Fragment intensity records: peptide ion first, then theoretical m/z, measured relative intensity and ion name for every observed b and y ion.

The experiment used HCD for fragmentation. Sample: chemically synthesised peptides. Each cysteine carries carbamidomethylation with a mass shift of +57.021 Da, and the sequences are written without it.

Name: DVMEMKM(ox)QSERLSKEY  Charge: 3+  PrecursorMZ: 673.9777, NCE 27
  182.081/75% y1
  215.103/75% b2
  346.143/25% b3
  475.186/25% b4
  643.806/12% y10(2+)
  707.853/25% y11(2+)
  773.374/63% y12(2+)
  837.895/50% y13(2+)
  855.405/50% b14(2+)
  903.415/100% y14(2+)
  919.926/38% b15(2+)

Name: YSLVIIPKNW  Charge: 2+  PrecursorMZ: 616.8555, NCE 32
  205.097/17% y1
  251.103/18% b2
  319.140/12% y2
  364.187/16% b3
  435.266/10% y7(2+)
  447.235/6% y3
  463.255/9% b4
  544.288/100% y4
  576.339/5% b5
  657.372/27% y5
  770.456/15% y6
  869.524/9% y7
  982.608/3% y8

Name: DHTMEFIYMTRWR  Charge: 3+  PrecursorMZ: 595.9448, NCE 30
  175.119/6% y1
  253.093/68% b2
  354.141/8% b3
  361.198/2% y2
  456.729/2% y6(2+)
  513.271/2% y7(2+)
  586.805/11% y8(2+)
  614.224/2% b5
  651.327/12% y9(2+)
  716.847/44% y10(2+)
  749.388/1% y5
  761.292/3% b6
  767.371/100% y11(2+)
  912.451/3% y6

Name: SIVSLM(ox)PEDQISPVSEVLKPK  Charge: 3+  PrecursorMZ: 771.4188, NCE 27
  201.123/66% b2
  244.166/19% y2
  300.192/21% b3
  372.261/7% y3
  387.224/8% b4
  485.345/3% y4
  498.808/14% y9(2+)
  500.308/5% b5
  542.324/10% y10(2+)
  584.413/2% y5
  647.343/7% b6
  662.895/2% y12(2+)
  720.409/3% y13(2+)
  784.930/2% y14(2+)
  800.488/7% y7
  833.457/100% y15(2+)
  899.556/1% y8
  906.974/35% y16(2+)
  963.516/12% y17(2+)
  996.609/20% y9
  1007.032/41% y18(2+)
  1056.567/29% y19(2+)
  1083.641/15% y10
  1116.524/3% b10
  1196.725/3% y11
  1324.783/2% y12
  1439.810/1% y13
  1665.906/5% y15

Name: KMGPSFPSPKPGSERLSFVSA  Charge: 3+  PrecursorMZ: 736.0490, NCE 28
  177.087/42% y2
  260.143/11% b2
  529.279/11% b10(2+)
  575.299/42% y11(2+)
  577.805/11% b11(2+)
  648.317/26% b6
  687.872/16% y13(2+)
  779.915/26% y15(2+)
  832.402/63% b8
  853.449/11% y16(2+)
  945.491/21% y18(2+)
  965.996/16% b18(2+)
  974.002/79% y19(2+)
  995.516/5% y9
  1015.530/26% b19(2+)
  1039.522/58% y20(2+)
  1052.537/11% y10
  1057.550/26% b10
  1149.590/100% y11

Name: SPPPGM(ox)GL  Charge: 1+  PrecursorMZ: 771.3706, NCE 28
  185.092/6% b2
  282.145/8% b3
  436.219/2% b5
  490.233/7% y5
  583.254/4% b6
  587.286/100% y6
  640.276/1% b7
  684.339/12% y7

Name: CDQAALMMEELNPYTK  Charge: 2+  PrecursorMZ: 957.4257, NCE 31
  147.113/5% y1
  248.160/21% y2
  276.065/30% b2
  404.123/64% b3
  411.224/7% y3
  475.161/33% b4
  497.248/2% y8(2+)
  508.277/100% y4
  546.198/25% b5
  622.320/31% y5
  659.282/13% b6
  735.404/11% y6
  790.322/7% b7
  864.446/14% y7
  993.489/17% y8
  1124.529/35% y9
  1255.570/37% y10
  1368.654/23% y11
  1439.691/15% y12
  1510.728/7% y13

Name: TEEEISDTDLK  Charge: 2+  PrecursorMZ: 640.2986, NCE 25
  147.113/5% y1
  231.098/100% b2
  260.197/12% y2
  360.140/25% b3
  375.224/3% y3
  396.211/3% y7(2+)
  476.271/10% y4
  489.183/33% b4
  525.253/5% y9(2+)
  589.775/2% y10(2+)
  591.298/13% y5
  602.267/10% b5
  678.330/81% y6
  689.299/2% b6
  791.415/41% y7
  920.457/32% y8
  1020.400/2% b9
  1049.500/81% y9
  1178.542/2% y10

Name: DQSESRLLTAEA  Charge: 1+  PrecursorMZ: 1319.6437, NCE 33
  244.093/9% b2
  331.125/3% b3
  460.167/5% b4
  547.199/3% b5
  617.350/1% y6
  703.301/20% b6
  773.452/3% y7
  816.385/5% b7
  860.484/57% y8
  929.469/5% b8
  989.526/3% y9
  1030.516/4% b9
  1076.558/4% y10
  1101.553/4% b10
  1204.617/100% y11
  1230.596/20% b11

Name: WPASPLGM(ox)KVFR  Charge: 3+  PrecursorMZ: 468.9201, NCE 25
  284.139/2% b2
  322.187/2% y2
  355.176/1% b3
  377.207/2% y6(2+)
  421.256/3% y3
  433.749/2% y7(2+)
  482.276/21% y8(2+)
  525.792/38% y9(2+)
  549.351/2% y4
  561.310/21% y10(2+)
  609.837/100% y11(2+)
  753.408/4% y6
  866.492/1% y7
  963.544/6% y8

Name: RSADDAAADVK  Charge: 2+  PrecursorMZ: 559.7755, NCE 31
  147.113/27% y1
  246.181/58% y2
  344.156/7% b7(2+)
  361.208/3% y3
  379.675/7% b8(2+)
  430.204/7% b4
  432.245/2% y4
  437.188/4% b9(2+)
  545.231/14% b5
  574.320/7% y6
  616.269/7% b6
  687.306/8% b7
  689.346/4% y7
  758.343/8% b8
  873.370/100% b9
  972.438/20% b10

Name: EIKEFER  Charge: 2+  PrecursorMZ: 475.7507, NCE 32
  175.119/34% y1
  243.134/3% b2
  304.162/10% y2
  354.687/52% y5(2+)
  371.229/1% b3
  411.229/11% y6(2+)
  451.230/61% y3
  500.271/3% b4
  580.273/100% y4
  708.367/72% y5
  821.452/2% y6

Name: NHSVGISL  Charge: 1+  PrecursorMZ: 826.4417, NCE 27
  252.109/100% b2
  339.141/51% b3
  438.210/24% b4
  495.231/40% b5
  575.340/11% y6
  608.315/86% b6
  695.347/20% b7
  712.399/19% y7